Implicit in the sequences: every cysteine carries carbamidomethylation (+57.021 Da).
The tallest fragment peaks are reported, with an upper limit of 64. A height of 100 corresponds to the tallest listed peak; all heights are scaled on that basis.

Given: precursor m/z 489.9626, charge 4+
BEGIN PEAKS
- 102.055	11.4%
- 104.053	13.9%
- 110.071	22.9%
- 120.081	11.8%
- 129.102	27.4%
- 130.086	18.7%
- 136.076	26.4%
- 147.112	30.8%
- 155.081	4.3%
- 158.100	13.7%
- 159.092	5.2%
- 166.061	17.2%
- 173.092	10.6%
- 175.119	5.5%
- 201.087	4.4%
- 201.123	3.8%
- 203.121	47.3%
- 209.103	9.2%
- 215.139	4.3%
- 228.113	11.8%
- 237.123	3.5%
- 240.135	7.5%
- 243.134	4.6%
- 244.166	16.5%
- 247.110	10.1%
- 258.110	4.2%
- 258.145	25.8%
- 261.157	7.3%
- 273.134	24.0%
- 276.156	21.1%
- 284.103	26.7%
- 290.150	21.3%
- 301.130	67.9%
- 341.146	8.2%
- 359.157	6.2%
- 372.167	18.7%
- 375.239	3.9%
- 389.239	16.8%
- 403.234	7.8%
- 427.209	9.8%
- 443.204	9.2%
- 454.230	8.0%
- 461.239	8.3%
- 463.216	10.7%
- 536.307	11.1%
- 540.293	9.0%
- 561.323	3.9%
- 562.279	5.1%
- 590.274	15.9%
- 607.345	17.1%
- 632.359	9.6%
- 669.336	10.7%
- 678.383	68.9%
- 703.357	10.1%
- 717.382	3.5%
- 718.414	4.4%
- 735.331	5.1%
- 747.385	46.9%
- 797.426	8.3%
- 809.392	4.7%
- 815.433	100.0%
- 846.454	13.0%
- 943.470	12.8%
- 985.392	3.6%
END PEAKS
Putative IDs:
  AEYDQHSMNHAEGGWPK (0.60)
Precursor neutral mass: 1955.821 Da
Labelled peaks: [(147.112, "y(1)"), (244.166, "y(2)"), (201.087, "b(2)"), (129.102, "y(1)-H2O"), (130.086, "y(1)-NH3"), (173.092, "a(2)"), (102.055, "Imm-E"), (104.053, "Imm-M"), (110.071, "Imm-H"), (136.076, "Imm-Y"), (159.092, "Imm-W")]
Probably mixed in: YHAAFLEK, 2+, precursor 489.76. Ions: y(2) 276.156, b(2) 301.130, b(3) 372.167, y(3) 389.239, b(4) 443.204, y(4) 536.307, b(5) 590.274, y(5) 607.345, y(6) 678.383, b(6) 703.357

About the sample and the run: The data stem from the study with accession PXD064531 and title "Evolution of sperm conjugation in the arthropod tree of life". Sample conditions: organism: Cuerna striata; material: spermatostyles (pooled from several males); extract: SDS-PAGE gel slice, in-gel tryptic digest; fraction: gel slice 2. Enzyme used for proteolysis: trypsin. Acquisition was done on Orbitrap Fusion Lumos.